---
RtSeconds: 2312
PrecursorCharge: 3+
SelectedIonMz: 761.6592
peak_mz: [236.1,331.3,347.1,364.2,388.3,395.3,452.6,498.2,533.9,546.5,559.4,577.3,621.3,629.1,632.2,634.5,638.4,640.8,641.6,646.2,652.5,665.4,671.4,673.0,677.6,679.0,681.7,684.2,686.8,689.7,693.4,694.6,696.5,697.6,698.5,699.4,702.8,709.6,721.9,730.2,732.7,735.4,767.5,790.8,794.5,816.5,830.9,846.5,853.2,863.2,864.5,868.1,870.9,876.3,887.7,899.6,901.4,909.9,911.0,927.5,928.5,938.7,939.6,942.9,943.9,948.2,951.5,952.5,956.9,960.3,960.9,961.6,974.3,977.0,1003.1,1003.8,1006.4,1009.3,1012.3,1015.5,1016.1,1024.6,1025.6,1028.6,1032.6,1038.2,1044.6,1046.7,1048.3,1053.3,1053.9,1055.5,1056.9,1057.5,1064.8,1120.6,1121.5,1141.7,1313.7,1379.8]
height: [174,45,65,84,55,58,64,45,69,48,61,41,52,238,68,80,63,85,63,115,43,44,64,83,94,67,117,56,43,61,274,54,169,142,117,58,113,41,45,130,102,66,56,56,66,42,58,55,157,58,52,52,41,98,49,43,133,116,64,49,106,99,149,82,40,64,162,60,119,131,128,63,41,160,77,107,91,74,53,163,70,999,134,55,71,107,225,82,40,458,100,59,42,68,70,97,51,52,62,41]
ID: GLAEGDHGFHVHQFGDNTQGC(+57.02), near certain
Mods: carbamidomethylation on C21 | Molecular formula: C96H135N31O33S | Calculated mass: 2281.9559 Da | Matched intensity: 34% | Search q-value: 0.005 | From protein: Superoxide dismutase [Cu-Zn] (SOD1, P04178) | Protein positions: 37-57 | Organism: Sus scrofa | Measured neutral mass: 2281.956 Da | Termini: one end was not made by the enzyme | Residues whose order the peaks leave open: G1-E4, H7-V11, H12-Q13, F14-D16
Fragment ions:
ion	m/z
b19^2+	1024.6
b20^2+	1053.3
b13^2+	693.4
y2	236.1
b19-H2O^2+	1015.5
b18-H2O^2+	951.5
b16^2+	853.2
b18^2+	960.3
y17^2+	956.9
b17^2+	909.9
y16^2+	928.5
b11	1120.6
b18^3+	640.8
y3	364.2
y3-NH3	347.1
b11 isotope	1121.5
y15^2+	870.9

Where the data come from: Organism of origin: Sus scrofa domesticus. The study characterises the proteomes of boar epididymal spermatozoa, ejaculated spermatozoa and seminal plasma to identify seminal plasma proteins bound to ejaculated sperm. Pooled samples from several boars were separated by SDS-PAGE into 20 gel bands each, and each band was analysed by nanoLC-MS/MS, in technical triplicate for the sperm samples. Sample details: strain: Pietrain; material: epididymal spermatozoa; health: mature fertile; fraction: gel band 17; extract: SDS extraction, SDS-PAGE in-gel tryptic digest. Cleavage enzyme: trypsin. Which instrument and fragmentation? LTQ Orbitrap Velos and CID. Fragment masses are of low resolution, good to about 0.5 m/z.